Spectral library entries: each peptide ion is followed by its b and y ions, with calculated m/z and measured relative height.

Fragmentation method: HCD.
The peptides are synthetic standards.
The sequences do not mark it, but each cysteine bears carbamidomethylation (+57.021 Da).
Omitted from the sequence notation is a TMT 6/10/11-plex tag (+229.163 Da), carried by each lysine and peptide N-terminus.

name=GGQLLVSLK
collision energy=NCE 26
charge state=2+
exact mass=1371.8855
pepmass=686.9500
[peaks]
287.192 : 19% = b1+
376.276 : 73% = y1+
472.272 : 27% = b3+
489.360 : 30% = y2+
576.392 : 100% = y3+
585.356 : 46% = b4+
675.460 : 74% = y4+
698.440 : 82% = b5+
788.544 : 35% = y5+
797.508 : 79% = b6+
884.540 : 25% = b7+
901.628 : 25% = y6+
997.624 : 28% = b8+

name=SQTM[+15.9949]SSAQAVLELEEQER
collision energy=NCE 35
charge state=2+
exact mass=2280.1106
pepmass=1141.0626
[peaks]
175.119 : 75% = y1+
304.162 : 10% = y2+
317.202 : 60% = b1+
432.220 : 55% = y3+
445.261 : 65% = b2+
546.308 : 60% = b3+
561.263 : 55% = y4+
690.305 : 20% = y5+
693.344 : 10% = b4+
780.376 : 10% = b5+
803.389 : 100% = y6+
867.408 : 10% = b6+
932.432 : 35% = y7+
938.445 : 10% = b7+
1045.516 : 65% = y8+
1066.504 : 20% = b8+
1137.541 : 20% = b9+
1144.584 : 45% = y9+
1215.622 : 50% = y10+
1236.609 : 15% = b10+
1343.680 : 35% = y11+
1349.693 : 5% = b11+
1414.717 : 65% = y12+
1478.736 : 10% = b12+
1501.749 : 55% = y13+
1588.781 : 55% = y14+

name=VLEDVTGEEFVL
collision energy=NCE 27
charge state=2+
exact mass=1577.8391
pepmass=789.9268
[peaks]
132.102 : 1% = y1+
231.170 : 27% = y2+
329.239 : 2% = b1+
378.239 : 3% = y3+
442.323 : 3% = b2+
507.281 : 2% = y4+
571.365 : 8% = b3+
686.392 : 10% = b4+
785.461 : 79% = b5+
886.508 : 75% = b6+
943.530 : 33% = b7+
1072.572 : 35% = b8+
1201.615 : 100% = b9+
1348.683 : 39% = b10+
1447.752 : 1% = b11+

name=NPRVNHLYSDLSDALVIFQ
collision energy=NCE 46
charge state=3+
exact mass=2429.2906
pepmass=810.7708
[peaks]
147.076 : 40% = y1+
294.145 : 19% = y2+
344.213 : 14% = b1+
405.743 : 5% = b5++
474.272 : 32% = b6++
530.814 : 36% = b7++
597.367 : 2% = b3+
612.346 : 29% = b8++
655.862 : 9% = b9++
713.375 : 100% = b10++
769.917 : 8% = b11++
810.478 : 5% = b5+
813.433 : 6% = b12++
870.947 : 54% = b13++
906.466 : 6% = b14++
947.537 : 6% = b6+